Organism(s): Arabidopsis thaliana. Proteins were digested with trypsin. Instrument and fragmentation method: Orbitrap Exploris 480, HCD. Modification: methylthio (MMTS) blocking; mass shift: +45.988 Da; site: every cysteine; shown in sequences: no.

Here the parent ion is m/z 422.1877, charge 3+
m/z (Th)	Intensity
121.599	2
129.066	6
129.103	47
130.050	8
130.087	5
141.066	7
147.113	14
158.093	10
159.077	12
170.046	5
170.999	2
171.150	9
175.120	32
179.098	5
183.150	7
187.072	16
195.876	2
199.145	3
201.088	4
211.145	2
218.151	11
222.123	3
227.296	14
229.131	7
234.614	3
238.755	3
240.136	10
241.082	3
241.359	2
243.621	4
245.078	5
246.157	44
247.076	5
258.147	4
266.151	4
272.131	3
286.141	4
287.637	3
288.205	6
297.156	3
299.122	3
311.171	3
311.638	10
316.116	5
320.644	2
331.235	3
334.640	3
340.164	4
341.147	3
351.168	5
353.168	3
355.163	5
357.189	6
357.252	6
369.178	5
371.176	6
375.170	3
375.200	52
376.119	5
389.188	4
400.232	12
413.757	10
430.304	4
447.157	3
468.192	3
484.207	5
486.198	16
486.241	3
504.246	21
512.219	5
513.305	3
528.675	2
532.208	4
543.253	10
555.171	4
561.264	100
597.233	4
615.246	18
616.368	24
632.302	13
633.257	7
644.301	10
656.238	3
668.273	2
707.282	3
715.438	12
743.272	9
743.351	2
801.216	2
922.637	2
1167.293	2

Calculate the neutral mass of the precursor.
1263.541 Da, found by subtracting 1.00728 from the m/z and multiplying the difference by 3.

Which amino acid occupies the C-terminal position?
R (arginine).

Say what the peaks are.
175.120 y1; 246.157 y2; 375.200 y3; 504.246 y4; 561.264 y5; 632.302 y6; 258.147 b2; 389.188 b3; 633.257 b5; 158.093 y1-NH3; 229.131 y2-NH3; 357.189 y3-H2O; 179.098 y3-H2O++; 243.621 y4-H2O++; 543.253 y5-H2O; 272.131 y5-H2O++; 240.136 b2-H2O; 371.176 b3-H2O; 486.198 b4-H2O; 615.246 b5-H2O; 129.066 int(AG); 159.077 int(GE-CO); 187.072 int(GE); 201.088 int(EA); 245.078 int(DE); 247.076 int(MD); 316.116 int(DEA); 375.170 int(KMD); 376.119 int(MDE); 447.157 int(MDEA)

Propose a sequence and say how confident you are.
* EKMDEAGEEAR: 0.99

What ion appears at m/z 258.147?
m/z 258.147 = b2; the first 2 residues (EK), charge 1+.

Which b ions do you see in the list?
b2, b3 and b5.

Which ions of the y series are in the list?
y1, y2, y3, y4, y5 and y6.

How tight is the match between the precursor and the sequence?
The calculated m/z equals 422.1873; accordingly, the error equals +0.9 ppm.